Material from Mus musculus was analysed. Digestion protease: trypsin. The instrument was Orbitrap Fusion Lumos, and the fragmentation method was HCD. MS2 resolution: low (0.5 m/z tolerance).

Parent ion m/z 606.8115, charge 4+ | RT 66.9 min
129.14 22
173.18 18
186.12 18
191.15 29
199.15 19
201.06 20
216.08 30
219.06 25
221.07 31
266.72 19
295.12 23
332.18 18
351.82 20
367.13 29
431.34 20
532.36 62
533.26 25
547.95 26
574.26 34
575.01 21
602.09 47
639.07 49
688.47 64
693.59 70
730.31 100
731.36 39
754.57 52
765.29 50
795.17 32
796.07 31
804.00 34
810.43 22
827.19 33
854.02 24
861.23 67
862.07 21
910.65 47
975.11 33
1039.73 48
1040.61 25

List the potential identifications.
  MSQEEVNVFRLEMEGITVKGK, 99%

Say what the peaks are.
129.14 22 y1-H2O
173.18 18 ?
186.12 18 y2-H2O
191.15 29 a2
199.15 19 ?
201.06 20 b2-H2O
216.08 30 ?
219.06 25 b2
221.07 31 ?
266.72 19 y5^2
295.12 23 ?
332.18 18 y3
351.82 20 y7^2
367.13 29 ?
431.34 20 y4
532.36 62 y5
533.26 25 y5 iso1
547.95 26 ?
574.26 34 ?
575.01 21 ?
602.09 47 ?
639.07 49 ?
688.47 64 ?
693.59 70 y18^3
730.31 100 ?
731.36 39 ?
754.57 52 y13^2
765.29 50 y20^3
795.17 32 ?
796.07 31 ?
804.00 34 y14^2
810.43 22 ?
827.19 33 ?
854.02 24 ?
861.23 67 y15^2
862.07 21 ?
910.65 47 y16^2
975.11 33 y17^2
1039.73 48 y18^2
1040.61 25 ?

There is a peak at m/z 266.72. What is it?
m/z 266.72, ion y5^2, the last 5 residues (TVKGK), charge 2+.

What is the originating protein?
Probable ATP-dependent RNA helicase DDX46 (Ddx46, Q569Z5), residues 345 to 365.

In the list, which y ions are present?
y3, y4, y5, y7, y13, y14, y15, y16, y17, y18 and y20.

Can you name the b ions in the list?
b2.